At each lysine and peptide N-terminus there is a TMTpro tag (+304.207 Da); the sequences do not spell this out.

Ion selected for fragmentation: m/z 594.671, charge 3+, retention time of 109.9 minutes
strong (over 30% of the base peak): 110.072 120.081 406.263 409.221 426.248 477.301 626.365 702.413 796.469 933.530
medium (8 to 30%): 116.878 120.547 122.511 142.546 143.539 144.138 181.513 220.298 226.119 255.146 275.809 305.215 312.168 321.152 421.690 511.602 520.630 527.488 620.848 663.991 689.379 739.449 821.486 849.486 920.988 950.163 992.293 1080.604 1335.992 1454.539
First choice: TAPQFHGLTVPGPR
Confidence: confident
Close rivals: -
Chemical formula: C75[13C]7H129N21[15N]2O21
Intensity explained: 71%
Bonds covered: 8 of 13
Organism: Mus musculus
Peak identities: 796.47 y8, 477.30 b2, 110.07 immonium H, 702.41 b4, 426.25 y4, 409.22 y4-NH3, 120.08 immonium F, 933.53 y9, 406.26 b1, 626.37 y6, 226.12 PQ internal, 849.49 b5, 821.49 a5, 1080.60 y10, 255.15 y2-NH3, 739.45 y7, 312.17 y3-NH3, 305.22 whole tag

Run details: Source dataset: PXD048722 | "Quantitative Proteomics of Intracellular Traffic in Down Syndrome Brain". The sample derives from Mus musculus. Conditions of this sample: strain: Ts65Dn x B6C3F1 offspring; material: cerebral cortex synaptic fraction; extract: Triton-insoluble synaptic fraction. Digestion of the proteins employed trypsin. Spectrometer: Orbitrap Fusion.